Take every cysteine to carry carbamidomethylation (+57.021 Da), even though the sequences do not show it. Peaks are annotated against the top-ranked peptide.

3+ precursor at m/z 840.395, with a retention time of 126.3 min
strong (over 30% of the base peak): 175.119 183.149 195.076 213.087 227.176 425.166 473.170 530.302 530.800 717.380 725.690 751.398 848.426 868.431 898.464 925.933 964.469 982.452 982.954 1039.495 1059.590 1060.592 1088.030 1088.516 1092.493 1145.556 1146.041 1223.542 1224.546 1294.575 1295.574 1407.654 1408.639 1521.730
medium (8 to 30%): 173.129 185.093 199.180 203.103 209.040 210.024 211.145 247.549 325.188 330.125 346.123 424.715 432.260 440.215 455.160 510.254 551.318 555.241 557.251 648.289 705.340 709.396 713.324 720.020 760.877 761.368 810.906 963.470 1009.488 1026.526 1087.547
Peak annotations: 175.119 (y1); 432.260 (y3); 717.380 (y6); 848.426 (y7); 424.715 (y7 2+); 963.470 (y8); 1092.493 (y9); 1223.542 (y10); 1294.575 (y11); 1407.654 (y12); 760.877 (y13 2+); 982.452 (y17 2+); 1087.547 (y19 2+); 346.123 (b3); 213.087 (b2-H2O); 425.166 (b4-H2O); 203.103 (a2); 325.188 (internal-PLN); 440.215 (internal-DPLN); 555.241 (internal-PLNDD); 964.469 (y8 M+1); 1224.546 (y10 M+1); 1295.574 (y11 M+1)
Call: ETDPLNDDVLLAMEDMGLDKER
Match probability: 0.90
Lower-ranked matches: nothing close
PTMs: none
Calculated mass: 2518.1567 Da
Precursor neutral mass: 2518.163 Da
Residues the ladder does not order: E1-D3, P4-L5, N6-V9, G17-D19, K20-E21

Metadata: Species sampled: Cricetulus griseus. The protease used was trypsin. Spectra were recorded on Orbitrap Eclipse using HCD fragmentation.